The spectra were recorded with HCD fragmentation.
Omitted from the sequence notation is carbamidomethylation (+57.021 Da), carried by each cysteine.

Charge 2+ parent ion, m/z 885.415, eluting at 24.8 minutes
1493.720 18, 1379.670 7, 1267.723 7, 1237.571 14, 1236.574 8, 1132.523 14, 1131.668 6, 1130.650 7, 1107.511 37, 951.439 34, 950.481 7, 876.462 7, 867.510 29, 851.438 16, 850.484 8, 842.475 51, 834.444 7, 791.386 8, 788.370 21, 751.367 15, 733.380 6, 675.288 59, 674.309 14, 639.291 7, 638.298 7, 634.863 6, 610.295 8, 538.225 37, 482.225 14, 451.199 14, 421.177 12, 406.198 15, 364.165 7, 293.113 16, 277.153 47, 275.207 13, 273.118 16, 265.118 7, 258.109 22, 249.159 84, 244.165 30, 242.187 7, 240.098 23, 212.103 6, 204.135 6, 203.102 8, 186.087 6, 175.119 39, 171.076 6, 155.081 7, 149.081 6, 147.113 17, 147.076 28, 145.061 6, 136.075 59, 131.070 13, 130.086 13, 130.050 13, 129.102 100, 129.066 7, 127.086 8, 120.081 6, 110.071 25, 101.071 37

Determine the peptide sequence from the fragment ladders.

The 2+ precursor at m/z 885.415 corresponds to a neutral mass of 1768.815 Da.

Reading from the C-terminal end, the y series starts at water plus a proton (19.018):
y1 147.113: +128.095 = K
y2 204.135: +57.022 = G
y3 364.165: +160.030 = C(+57.02)
y4 451.199: +87.034 = S
y5 538.225: +87.026 = S
y6 675.288: +137.063 = H
y7 788.370: +113.082 = L/I
y8 951.439: +163.069 = Y
y10 1107.511: +156.072 = a gap consistent with G + V
End of the y ladder to MH+: 662.31 = residues not identified by this step

b fragments, read from the N-terminus, starting with one proton (1.007):
b2 277.153: +276.146 = a gap consistent with L/I + Y
b3 406.198: +129.045 = E

Joining the ladders at b 406.198 and y 1107.511: 257.12 = a gap consistent with A + W, or E + K, or E + Q

Sequence with mass gaps: (276.146 Da)E(257.12 Da)(156.072 Da)YLHSSCGK. Leu and Ile weigh the same, so both are written L.

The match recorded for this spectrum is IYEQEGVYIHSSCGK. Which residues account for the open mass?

The gap of 276.146 is IY, calculated 276.147.
The gap of 257.12 is QE, calculated 257.101.
The gap of 156.072 is GV, calculated 156.090.
Peptide mass: 1768.809 Da (calculated).

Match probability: 90%
Fragment matches:
147.113: y1 +K
204.135: y2 +G
364.165: y3 +C
451.199: y4 +S
538.225: y5 +S
675.288: y6 +H
788.370: y7 +I
951.439: y8 +Y
1107.511: y10 +GV
1236.574: y11 +E
277.153: b2 +IY
406.198: b3 +E
129.102: y1-H2O
130.086: y1-NH3
674.309: y12-NH3++
249.159: a2
240.098: int(EQ-H2O)
258.109: int(EQ)
265.118: int(YE-CO)
293.113: int(YE)
101.071: imm(Q)
110.071: imm(H)
136.075: imm(Y)